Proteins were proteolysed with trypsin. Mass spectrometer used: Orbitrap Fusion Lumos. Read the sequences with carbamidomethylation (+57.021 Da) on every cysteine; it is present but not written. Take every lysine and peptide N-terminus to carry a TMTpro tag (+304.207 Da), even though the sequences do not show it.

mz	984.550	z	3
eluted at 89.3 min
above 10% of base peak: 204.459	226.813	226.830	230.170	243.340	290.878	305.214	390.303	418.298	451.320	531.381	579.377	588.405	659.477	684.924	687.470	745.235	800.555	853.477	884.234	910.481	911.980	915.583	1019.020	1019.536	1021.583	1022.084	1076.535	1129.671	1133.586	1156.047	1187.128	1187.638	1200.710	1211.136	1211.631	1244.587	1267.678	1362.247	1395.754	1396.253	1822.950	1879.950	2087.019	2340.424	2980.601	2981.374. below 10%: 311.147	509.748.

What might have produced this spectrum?
LLGVLDVDAPVLNRFDSEDQK
Estimated confidence: 99%

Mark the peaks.
451.320 y1+ +K; 579.377 y2+ +Q; 910.481 y5+ +SED; 1822.950 y13+; 911.980 y13++; 1019.020 y15++ +VD; 1076.535 y16++ +D; 1211.136 y19++ +GVL; 1267.678 y20++ +L; 418.298 b1+ +L; 531.381 b2+ +L; 588.405 b3+ +G; 687.470 b4+ +V; 800.555 b5+ +L; 915.583 b6+ +D; 1129.671 b8+ +VD; 1200.710 b9+ +A; 1021.583 b16++; 1187.128 b19++ +SED; 390.303 a1+; 659.477 a4+; 305.214 tag ion; 1022.084 b16++ iso1; 1187.638 b19++ iso1; 1211.631 y19++ iso1

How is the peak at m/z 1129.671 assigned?
The peak at m/z 1129.671 is b8+: the first 8 residues (LLGVLDVD), charge 1+.